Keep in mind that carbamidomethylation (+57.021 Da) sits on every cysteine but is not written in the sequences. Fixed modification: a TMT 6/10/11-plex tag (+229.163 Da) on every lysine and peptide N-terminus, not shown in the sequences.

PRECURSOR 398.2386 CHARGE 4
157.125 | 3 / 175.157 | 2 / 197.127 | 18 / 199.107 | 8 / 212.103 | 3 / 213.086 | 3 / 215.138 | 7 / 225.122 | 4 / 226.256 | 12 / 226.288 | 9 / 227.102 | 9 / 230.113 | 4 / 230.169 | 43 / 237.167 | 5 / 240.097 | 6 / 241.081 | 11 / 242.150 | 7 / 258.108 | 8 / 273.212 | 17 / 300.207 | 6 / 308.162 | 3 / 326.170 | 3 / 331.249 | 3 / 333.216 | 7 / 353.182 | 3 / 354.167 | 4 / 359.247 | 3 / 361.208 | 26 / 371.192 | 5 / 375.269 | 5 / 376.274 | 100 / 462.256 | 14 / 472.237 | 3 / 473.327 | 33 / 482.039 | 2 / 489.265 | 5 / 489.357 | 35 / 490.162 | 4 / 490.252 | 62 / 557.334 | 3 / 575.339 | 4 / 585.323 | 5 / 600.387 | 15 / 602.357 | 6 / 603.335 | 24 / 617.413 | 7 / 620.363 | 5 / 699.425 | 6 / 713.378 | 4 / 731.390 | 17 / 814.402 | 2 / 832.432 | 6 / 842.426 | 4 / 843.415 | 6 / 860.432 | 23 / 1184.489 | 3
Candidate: MELQEIQLK - 50% or MEIQEIQLK - 50%
Annotation, taking the likeliest candidate:
* 376.274 = y(1)
* 489.357 = y(2)
* 617.413 = y(3)
* 361.208 = b(1)
* 490.252 = b(2)
* 603.335 = b(3)
* 731.390 = b(4)
* 860.432 = b(5)
* 359.247 = y(1)-NH3
* 600.387 = y(3)-NH3
* 472.237 = b(2)-H2O
* 585.323 = b(3)-H2O
* 713.378 = b(4)-H2O
* 842.426 = b(5)-H2O
* 843.415 = b(5)-NH3
* 333.216 = a(1)
* 462.256 = a(2)
* 575.339 = a(3)
* 230.113 = int(QE-CO)
* 240.097 = int(QE-H2O)
* 242.150 = int(LQ)
* 258.108 = int(QE)
* 353.182 = int(ELQ-H2O)
* 371.192 = int(ELQ)
* 230.169 = whole tag

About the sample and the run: The material is from Homo sapiens. Conditions of this sample: strain: SaOS-2; material: osteosarcoma cells; tmt mix: MST4 overexpression and empty vector control, three replicates each. Peptides were generated by digestion with trypsin. Which instrument and fragmentation? Orbitrap Fusion and HCD.